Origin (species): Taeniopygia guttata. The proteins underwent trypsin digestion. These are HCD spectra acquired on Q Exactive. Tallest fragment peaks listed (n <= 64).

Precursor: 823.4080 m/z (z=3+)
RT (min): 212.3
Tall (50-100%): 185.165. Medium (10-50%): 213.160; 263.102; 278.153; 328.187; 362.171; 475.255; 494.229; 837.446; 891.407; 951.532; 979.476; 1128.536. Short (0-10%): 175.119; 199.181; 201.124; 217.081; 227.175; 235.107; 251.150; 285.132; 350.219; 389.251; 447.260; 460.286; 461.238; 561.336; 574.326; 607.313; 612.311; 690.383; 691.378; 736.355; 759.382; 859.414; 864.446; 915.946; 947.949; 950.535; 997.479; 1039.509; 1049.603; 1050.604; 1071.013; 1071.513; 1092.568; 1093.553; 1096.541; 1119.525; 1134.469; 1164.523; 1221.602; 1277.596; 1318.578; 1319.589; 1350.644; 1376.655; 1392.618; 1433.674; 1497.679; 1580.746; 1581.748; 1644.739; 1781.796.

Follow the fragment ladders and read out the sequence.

The neutral mass calculated from the precursor m/z 823.4080 and charge 3+ is 2467.202 Da.

With water plus a proton (19.018) as the starting point, the y ladder from the C-terminus reads:
y2 278.153: +259.135 = maybe K + M; order not shown
y4 494.229: +216.076 = maybe D + T, or E + S; order not shown
y5 607.313: +113.084 = L/I
y6 736.355: +129.042 = E
y7 864.446: +128.091 = K
y8 979.476: +115.030 = D
y9 1092.568: +113.092 = L/I
y10 1221.602: +129.034 = E
y11 1350.644: +129.042 = E
y12 1497.679: +147.035 = M(+15.99)
y13 1644.739: +147.060 = F
y14 1781.796: +137.057 = H
Gap from the last y ion to MH+: 686.41 = a stretch of undetermined residues

b ions: N-terminus first, starting mass one proton (1.007):
b2 213.160: +212.153 = maybe L/I + V; order not shown
b3 328.187: +115.027 = D
b4 475.255: +147.068 = F
b5 574.326: +99.071 = V
b 1376.655: +802.329 = a stretch of undetermined residues

Given the precursor mass, the b ion at 574.326 and the y ion at 1781.796 break bonds that are 113.09 apart: L/I

Combined: [gap 212.153]DFVLHFM(+15.99)EELDKEL[gap 216.076][gap 259.135]. These steps give only the mass of each gap. L stands for leucine or isoleucine, which have the same mass.

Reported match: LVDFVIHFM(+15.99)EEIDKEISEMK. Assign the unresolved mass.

212.153: LV, 212.152 by calculation
216.076: SE, 216.075 by calculation
259.135: MK, 259.135 by calculation
The whole peptide comes to 2467.201 Da, against 2467.202 measured.

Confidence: 99%
Fragment ions:
y2	278.153
y4	494.229
y5	607.313
y6	736.355
y7	864.446
y8	979.476
y9	1092.568
y10	1221.602
y11	1350.644
y12	1497.679
y13	1644.739
y14	1781.796
y14^2	891.407
y15^2	947.949
y16^2	997.479
y17^2	1071.013
y18^2	1128.536
b2	213.160
b3	328.187
b4	475.255
b5	574.326
b11	1376.655
y12-64	1433.674
y13-64	1580.746
y15-64^2	915.946
y18-18^2	1119.525
a2	185.165
a4	447.260
int(IS)	201.124
int(SE)	217.081
int(DF-28)	235.107
int(IH)	251.150
int(DF)	263.102
int(HF)	285.132
int(VIH)	350.219
int(VDF)	362.171
int(VDFV)	461.238
y17^2 M+1	1071.513
y13-64 M+1	1581.748
Probable second peptide in the scan: ENEDDKTVSDLAVVLFETATLR (3+, m/z 822.42): y1 175.119, y3 389.251, y4 460.286, y5 561.336, y7 837.446, y8 950.535, y9 1049.603